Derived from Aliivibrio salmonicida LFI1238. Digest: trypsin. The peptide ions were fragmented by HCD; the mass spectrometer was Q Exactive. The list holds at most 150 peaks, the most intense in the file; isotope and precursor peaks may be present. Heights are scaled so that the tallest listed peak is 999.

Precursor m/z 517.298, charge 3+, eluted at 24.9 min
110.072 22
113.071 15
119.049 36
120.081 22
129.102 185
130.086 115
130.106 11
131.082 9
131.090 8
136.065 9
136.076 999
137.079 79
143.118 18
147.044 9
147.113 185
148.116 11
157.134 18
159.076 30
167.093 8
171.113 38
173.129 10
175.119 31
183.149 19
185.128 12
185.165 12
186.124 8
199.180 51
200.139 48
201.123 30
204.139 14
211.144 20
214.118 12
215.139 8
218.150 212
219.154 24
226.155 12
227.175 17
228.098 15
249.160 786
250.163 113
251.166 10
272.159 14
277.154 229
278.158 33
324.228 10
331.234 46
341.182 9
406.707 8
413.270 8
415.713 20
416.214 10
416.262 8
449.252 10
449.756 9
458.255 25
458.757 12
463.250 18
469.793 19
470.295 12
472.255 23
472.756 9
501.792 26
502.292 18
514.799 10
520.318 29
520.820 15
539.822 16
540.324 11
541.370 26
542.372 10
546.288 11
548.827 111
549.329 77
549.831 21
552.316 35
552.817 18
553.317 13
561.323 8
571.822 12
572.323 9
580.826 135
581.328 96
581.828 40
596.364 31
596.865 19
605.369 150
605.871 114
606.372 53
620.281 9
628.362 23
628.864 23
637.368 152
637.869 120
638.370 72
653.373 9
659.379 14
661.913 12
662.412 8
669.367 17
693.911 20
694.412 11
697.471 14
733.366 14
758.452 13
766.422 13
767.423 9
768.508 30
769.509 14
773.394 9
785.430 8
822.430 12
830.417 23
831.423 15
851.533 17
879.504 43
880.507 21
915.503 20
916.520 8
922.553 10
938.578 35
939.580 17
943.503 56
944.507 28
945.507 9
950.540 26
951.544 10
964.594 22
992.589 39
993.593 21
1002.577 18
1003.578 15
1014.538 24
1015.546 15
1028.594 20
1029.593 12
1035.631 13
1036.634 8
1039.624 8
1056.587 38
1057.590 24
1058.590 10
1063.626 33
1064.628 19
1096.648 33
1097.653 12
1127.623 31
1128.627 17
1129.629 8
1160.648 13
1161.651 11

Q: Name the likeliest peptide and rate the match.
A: YLLGTSM(ox)ARPIIAK
Estimated probability: 99%

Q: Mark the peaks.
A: 147.113 [y1], 218.150 [y2], 331.234 [y3], 541.370 [y5], 697.471 [y6], 768.508 [y7], 1002.577 [y9], 501.792 [y9++], 552.316 [y10++], 1160.648 [y11], 580.826 [y11++], 637.368 [y12++], 693.911 [y13++], 277.154 [b2], 129.102 [y1-H2O], 130.086 [y1-NH3], 200.139 [y2-H2O], 201.123 [y2-NH3], 938.578 [y9-CH4SO], 469.793 [y9-CH4SO++], 1039.624 [y10-CH4SO], 520.318 [y10-CH4SO++], 1096.648 [y11-CH4SO], 548.827 [y11-CH4SO++], 571.822 [y11-H2O++], 605.369 [y12-CH4SO++], 628.362 [y12-H2O++], 661.913 [y13-CH4SO++], 249.160 [a2], 131.082 [int GT-CO], 143.118 [int LG-CO], 157.134 [int IA-CO], 159.076 [int GT], 171.113 [int LG], 183.149 [int PI-CO], 185.128 [int IA], 199.180 [int LL-CO], 211.144 [int PI], 227.175 [int LL], 272.159 [int LGT], 324.228 [int PII], 136.076 [imm(Y)], 130.106 [y1-H2O M+1], 131.090 [y1-NH3 M+1], 137.079 [imm(Y) M+1], 148.116 [y1 M+1], 219.154 [y2 M+1], 250.163 [a2 M+1], 251.166 [a2 M+2], 278.158 [b2 M+1], 470.295 [y9-CH4SO++ M+1], 502.292 [y9++ M+1], 520.820 [y10-CH4SO++ M+1], 542.372 [y5 M+1], 549.329 [y11-CH4SO++ M+1], 549.831 [y11-CH4SO++ M+2], 552.817 [y10++ M+1], 553.317 [y10++ M+2], 572.323 [y11-H2O++ M+1], 581.328 [y11++ M+1], 581.828 [y11++ M+2], 605.871 [y12-CH4SO++ M+1], 606.372 [y12-CH4SO++ M+2], 628.864 [y12-H2O++ M+1], 637.869 [y12++ M+1], 638.370 [y12++ M+2], 662.412 [y13-CH4SO++ M+1], 694.412 [y13++ M+1], 769.509 [y7 M+1], 939.580 [y9-CH4SO M+1], 1003.578 [y9 M+1], 1097.653 [y11-CH4SO M+1], 1161.651 [y11 M+1]